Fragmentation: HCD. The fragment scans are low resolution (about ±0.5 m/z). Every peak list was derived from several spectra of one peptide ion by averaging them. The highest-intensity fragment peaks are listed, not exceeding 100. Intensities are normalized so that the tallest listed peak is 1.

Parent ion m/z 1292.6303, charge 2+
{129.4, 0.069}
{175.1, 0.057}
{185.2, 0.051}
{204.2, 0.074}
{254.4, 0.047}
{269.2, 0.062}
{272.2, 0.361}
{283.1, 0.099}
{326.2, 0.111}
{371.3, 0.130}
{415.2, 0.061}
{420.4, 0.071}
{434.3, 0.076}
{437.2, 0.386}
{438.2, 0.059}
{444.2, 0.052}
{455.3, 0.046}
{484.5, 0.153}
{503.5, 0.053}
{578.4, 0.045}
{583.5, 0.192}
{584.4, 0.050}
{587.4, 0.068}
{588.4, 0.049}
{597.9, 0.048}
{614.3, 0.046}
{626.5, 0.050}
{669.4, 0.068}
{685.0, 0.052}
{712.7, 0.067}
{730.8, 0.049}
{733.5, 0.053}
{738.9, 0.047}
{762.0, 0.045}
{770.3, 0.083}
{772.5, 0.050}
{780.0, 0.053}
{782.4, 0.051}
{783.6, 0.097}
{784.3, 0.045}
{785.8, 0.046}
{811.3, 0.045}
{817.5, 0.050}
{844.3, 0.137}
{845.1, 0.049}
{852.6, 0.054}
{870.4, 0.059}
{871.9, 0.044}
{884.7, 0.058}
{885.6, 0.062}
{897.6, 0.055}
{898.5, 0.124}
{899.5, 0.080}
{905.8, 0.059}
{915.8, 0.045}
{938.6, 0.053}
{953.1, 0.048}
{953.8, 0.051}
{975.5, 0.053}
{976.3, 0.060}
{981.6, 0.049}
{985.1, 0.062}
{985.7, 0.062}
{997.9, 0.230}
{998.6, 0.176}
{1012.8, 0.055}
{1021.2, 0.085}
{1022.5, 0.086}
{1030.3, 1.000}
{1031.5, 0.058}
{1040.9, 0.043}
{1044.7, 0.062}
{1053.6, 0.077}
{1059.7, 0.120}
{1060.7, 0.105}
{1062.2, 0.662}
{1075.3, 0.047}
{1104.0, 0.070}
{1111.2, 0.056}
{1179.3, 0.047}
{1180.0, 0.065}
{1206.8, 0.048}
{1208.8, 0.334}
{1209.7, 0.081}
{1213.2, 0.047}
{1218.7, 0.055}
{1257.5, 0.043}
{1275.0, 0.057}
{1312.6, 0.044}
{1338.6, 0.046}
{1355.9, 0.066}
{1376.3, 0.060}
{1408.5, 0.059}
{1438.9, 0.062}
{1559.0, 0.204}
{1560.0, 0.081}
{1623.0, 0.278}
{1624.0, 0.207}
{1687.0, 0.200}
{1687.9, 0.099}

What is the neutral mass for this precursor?
The neutral mass is 2583.246 Da, from (m/z − 1.00728) × 2.

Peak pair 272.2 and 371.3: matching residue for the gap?
Between the peaks lies a gap of 99.1, matching valine (V), for which the residue mass is 99.1.

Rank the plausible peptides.
EAGGFPGPGQPSM[Oxidation]M[Oxidation]PNLTAEVLVPR
Posterior probability: 99%

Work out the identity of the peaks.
{"y1": 175.1, "y2": 272.2, "y3": 371.3, "a5": 434.3, "b5-H2O": 444.2, "y4": 484.5, "y5": 583.5, "y5 M+1": 584.4, "y6": 712.7, "b9": 770.3, "y7": 783.6, "y15++": 844.3, "a10": 870.4, "y8": 884.7, "b10": 898.5, "b10 M+1": 899.5, "y9": 997.9, "y20++": 1062.2, "y11": 1208.8, "y11 M+1": 1209.7, "y12": 1355.9, "y15": 1687.0, "y15 M+1": 1687.9}

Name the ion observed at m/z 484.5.
m/z: 484.5 | Ion: y4 | Description: the last 4 residues (LVPR), charge 1+

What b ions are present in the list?
b9 and b10.